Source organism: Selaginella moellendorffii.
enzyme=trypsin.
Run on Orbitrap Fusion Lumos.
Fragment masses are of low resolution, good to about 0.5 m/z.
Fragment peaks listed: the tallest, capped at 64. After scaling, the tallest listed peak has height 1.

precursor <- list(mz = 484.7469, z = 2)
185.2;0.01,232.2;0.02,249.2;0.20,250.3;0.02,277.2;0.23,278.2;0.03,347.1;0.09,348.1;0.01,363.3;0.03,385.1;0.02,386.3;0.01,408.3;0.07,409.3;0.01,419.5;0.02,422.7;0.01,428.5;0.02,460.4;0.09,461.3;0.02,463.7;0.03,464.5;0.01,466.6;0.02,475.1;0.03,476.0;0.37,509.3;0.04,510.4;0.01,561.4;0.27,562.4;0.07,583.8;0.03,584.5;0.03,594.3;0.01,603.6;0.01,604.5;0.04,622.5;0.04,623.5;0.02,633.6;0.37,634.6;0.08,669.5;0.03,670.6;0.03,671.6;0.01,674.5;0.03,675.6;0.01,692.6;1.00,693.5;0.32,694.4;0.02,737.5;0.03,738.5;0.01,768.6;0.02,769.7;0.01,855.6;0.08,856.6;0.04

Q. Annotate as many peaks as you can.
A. 232.2 (y2), 460.4 (y4), 561.4 (y5), 692.6 (y6), 855.6 (y7), 277.2 (b2), 408.3 (b3), 509.3 (b4), 622.5 (b5), 737.5 (b6), 674.5 (y6-18), 604.5 (b5-18), 249.2 (a2), 347.1 (y3 or y6^2), 476.0 (precursor-18^2), 409.3 (b3+i), 461.3 (y4+i), 510.4 (b4+i), 562.4 (y5+i), 623.5 (b5+i), 675.6 (y6-18+i), 693.5 (y6+i), 738.5 (b6+i), 856.6 (y7+i)

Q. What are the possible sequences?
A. IYMTLDGR
Match probability: 0.99
Runners-up: none

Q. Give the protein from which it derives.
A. Aspartate aminotransferase (SELMODRAFT_235954, D8T3F8), residues 380 to 387 (other genes whose proteins hold it: 1).

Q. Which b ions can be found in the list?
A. b2, b3, b4, b5 and b6.

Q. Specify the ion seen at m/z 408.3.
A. The ion at m/z 408.3 is b3, corresponding to the first 3 residues (IYM), charge 1+.